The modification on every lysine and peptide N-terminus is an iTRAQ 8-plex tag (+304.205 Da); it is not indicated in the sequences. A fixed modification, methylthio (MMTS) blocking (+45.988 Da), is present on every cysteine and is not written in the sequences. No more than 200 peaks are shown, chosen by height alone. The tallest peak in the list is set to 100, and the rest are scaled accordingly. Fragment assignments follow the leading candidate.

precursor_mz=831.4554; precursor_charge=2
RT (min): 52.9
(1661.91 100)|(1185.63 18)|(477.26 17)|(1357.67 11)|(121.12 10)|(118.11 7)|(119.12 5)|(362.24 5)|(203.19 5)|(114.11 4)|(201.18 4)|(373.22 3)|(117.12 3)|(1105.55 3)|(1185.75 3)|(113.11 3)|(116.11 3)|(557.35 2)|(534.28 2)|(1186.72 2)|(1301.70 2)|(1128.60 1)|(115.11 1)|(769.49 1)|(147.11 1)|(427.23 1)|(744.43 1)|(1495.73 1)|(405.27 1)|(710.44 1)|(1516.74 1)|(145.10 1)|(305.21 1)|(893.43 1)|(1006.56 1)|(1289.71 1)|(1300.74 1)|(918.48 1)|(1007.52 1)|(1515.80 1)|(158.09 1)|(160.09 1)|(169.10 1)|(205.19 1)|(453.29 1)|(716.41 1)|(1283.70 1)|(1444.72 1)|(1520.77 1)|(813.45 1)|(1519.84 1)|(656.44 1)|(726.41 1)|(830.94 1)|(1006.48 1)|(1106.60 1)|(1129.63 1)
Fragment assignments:
| m/z | ion |
|---|---|
| 373.22 | y3 +PTR |
| 557.35 | y5 +LA |
| 769.49 | y7 +LV |
| 918.48 | y8 +C |
| 1185.63 | y11 +GPI |
| 362.24 | b1 +G |
| 477.26 | b2 +D |
| 534.28 | b3 +G |
| 744.43 | b5 +PI |
| 893.43 | b6 +C |
| 1105.55 | b8 +LV |
| 1289.71 | b10 +LA |
| 427.23 | y4-17 |
| 726.41 | b5-18 |
| 1661.91 | prec |
| 305.21 | cleaved tag |
| 113.11 | reporter ion |
| 114.11 | reporter ion |
| 115.11 | reporter ion |
| 116.11 | reporter ion |
| 117.12 | reporter ion |
| 118.11 | reporter ion |
| 119.12 | reporter ion |
| 121.12 | reporter ion |
Candidate peptides:
#1 GDGPICLVLAPTR (confidence 99%)
Molecular formula: C65[13C]7H124N19[15N]O20S2; Monoisotopic mass: 1660.8947 Da; Error: +0.9 ppm; Matched intensity: 80%; Backbone bonds with an ion: 7 of 12; Precursor neutral mass: 1660.896 Da; Residues the ladder does not order: P4-I5, L7-V8, L9-A10, P11-R13

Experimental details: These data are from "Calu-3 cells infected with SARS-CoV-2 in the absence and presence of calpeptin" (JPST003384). Source organism: Homo sapiens. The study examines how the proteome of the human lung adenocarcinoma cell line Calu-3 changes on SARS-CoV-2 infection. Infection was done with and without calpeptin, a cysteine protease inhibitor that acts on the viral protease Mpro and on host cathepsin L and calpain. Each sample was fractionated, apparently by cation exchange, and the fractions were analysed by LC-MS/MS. Recorded for this sample: strain: Calu-3; material: cells. Cleaved with trypsin. What were the spectra measured on? TripleTOF 5600.